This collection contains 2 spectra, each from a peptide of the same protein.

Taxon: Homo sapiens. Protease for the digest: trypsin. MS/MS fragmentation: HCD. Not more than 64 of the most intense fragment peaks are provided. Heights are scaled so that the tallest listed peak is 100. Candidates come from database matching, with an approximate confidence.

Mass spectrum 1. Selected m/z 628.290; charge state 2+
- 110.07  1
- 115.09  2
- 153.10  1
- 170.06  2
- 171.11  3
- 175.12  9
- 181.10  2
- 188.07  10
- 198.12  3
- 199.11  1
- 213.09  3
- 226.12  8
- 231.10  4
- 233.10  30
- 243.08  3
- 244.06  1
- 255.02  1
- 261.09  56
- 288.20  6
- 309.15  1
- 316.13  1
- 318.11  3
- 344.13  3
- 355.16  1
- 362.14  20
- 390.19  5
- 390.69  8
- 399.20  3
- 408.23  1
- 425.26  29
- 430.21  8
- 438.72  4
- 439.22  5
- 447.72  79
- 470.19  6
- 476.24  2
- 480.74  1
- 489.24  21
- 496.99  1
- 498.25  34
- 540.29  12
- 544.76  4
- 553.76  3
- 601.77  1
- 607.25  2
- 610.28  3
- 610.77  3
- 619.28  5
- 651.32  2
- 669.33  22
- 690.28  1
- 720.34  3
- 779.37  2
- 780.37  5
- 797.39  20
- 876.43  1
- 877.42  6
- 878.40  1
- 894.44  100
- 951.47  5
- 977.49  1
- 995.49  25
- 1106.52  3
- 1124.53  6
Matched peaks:
mz,ion
175.12,y1
288.20,y2
425.26,y3
540.29,y4
669.33,y5
797.39,y6
399.20,y6^2+
894.44,y7
447.72,y7^2+
995.49,y8
498.25,y8^2+
1124.53,y9
261.09,b2
362.14,b3
408.23,y3-NH3
651.32,y5-H2O
779.37,y6-H2O
780.37,y6-NH3
390.19,y6-H2O^2+
390.69,y6-NH3^2+
876.43,y7-H2O
877.42,y7-NH3
438.72,y7-H2O^2+
439.22,y7-NH3^2+
489.24,y8-H2O^2+
1106.52,y9-H2O
553.76,y9-H2O^2+
243.08,b2-H2O
344.13,b3-H2O
233.10,a2
619.28,precursor-H2O^2+
171.11,internal TP-CO
181.10,internal TP-H2O
198.12,internal PQ-CO
199.11,internal TP
213.09,internal ET-H2O
226.12,internal PQ
231.10,internal ET
355.16,internal PQE
470.19,internal PQED
607.25,internal PQEDH
720.34,internal PQEDHL
110.07,immonium H
Rank 1: METPQEDHLR
Certainty: confident, 99%

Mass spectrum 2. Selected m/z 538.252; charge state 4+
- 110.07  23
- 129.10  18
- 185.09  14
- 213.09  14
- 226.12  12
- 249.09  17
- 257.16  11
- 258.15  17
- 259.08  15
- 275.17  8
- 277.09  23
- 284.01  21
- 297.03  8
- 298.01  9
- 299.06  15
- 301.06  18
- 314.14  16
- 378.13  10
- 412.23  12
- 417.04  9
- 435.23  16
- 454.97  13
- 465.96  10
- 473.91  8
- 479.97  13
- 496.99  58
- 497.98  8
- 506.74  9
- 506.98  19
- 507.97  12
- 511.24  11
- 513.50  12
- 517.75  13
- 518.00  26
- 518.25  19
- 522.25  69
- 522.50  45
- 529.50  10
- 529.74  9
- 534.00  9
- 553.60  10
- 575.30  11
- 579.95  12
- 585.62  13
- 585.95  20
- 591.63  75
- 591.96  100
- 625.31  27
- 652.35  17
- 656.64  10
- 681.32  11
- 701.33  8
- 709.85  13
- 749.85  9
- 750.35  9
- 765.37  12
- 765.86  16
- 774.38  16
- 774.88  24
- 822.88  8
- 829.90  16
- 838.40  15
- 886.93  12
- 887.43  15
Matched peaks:
mz,ion
275.17,y2
412.23,y3
575.30,y4
652.35,y10^2+
435.23,y10^3+
709.85,y11^2+
774.38,y12^2+
838.40,y13^2+
886.93,y14^2+
591.63,y14^3+
625.31,y15^3+
277.09,b2
378.13,b3
129.10,y1-H2O
257.16,y2-H2O
258.15,y2-NH3
765.37,y12-H2O^2+
765.86,y12-NH3^2+
829.90,y13-NH3^2+
213.09,b2-CH4SO
259.08,b2-H2O
314.14,b3-CH4SO
249.09,a2
522.25,precursor-CH4SO^4+
534.00,precursor-NH3^4+
110.07,immonium H
522.50,precursor-CH4SO^4+ 13C
591.96,y14^3+ 13C
774.88,y12^2+ 13C
887.43,y14^2+ 13C
Rank 1: M[Oxidation]ETPQEDHLRGQHYHQK
Certainty: confident, 99%

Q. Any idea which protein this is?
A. CD83 antigen (CD83, Q01151).

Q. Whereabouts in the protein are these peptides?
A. METPQEDHLR (60-69), METPQEDHLRGQHYHQK (60-76).

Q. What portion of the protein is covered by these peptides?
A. covered=17; length=205 residues; coverage=8%